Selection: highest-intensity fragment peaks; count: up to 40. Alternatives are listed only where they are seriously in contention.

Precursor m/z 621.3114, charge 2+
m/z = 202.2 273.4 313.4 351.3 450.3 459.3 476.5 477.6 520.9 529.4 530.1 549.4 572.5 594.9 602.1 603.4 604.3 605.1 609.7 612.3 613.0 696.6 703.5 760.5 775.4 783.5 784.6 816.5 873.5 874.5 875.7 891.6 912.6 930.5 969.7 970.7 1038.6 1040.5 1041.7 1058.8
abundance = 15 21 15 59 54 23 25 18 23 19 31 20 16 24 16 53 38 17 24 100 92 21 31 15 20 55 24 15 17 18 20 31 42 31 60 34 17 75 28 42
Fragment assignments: 202.2 [b2+]; 273.4 [b3+]; 313.4 [b4-NH3+]; 351.3 [y3+]; 450.3 [y4+]; 459.3 [b5+]; 476.5 [y9-H2O++]; 520.9 [y10++]; 529.4 [b6-NH3+]; 549.4 [y5+]; 612.3 [precursor-H2O++]; 696.6 [y6+]; 775.4 [b8-NH3+]; 783.5 [y7+]; 784.6 [y7+ M+1]; 873.5 [b9-H2O+]; 874.5 [b9-NH3+]; 891.6 [b9+]; 912.6 [y8+]; 969.7 [y9+]; 970.7 [y9+ M+1]; 1038.6 [b10+]; 1040.5 [y10+]; 1041.7 [y10+ M+1]
Call: SNAGESFVVFGK [very high]
Monoisotopic mass: 1240.6088 Da
Error: -0.4 ppm
Matched intensity: 63%
Backbone bonds with an ion: 9 of 11
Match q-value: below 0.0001
Precursor neutral mass: 1240.608 Da
Order taken from the database: S1-N2, G11-K12

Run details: Organisms in this study: Bathymodiolus thermophilus and Bathymodiolus azoricus. Recorded for this sample: material: gill tissue. Digest: trypsin. Fragment m/z values are accurate only to about 0.5.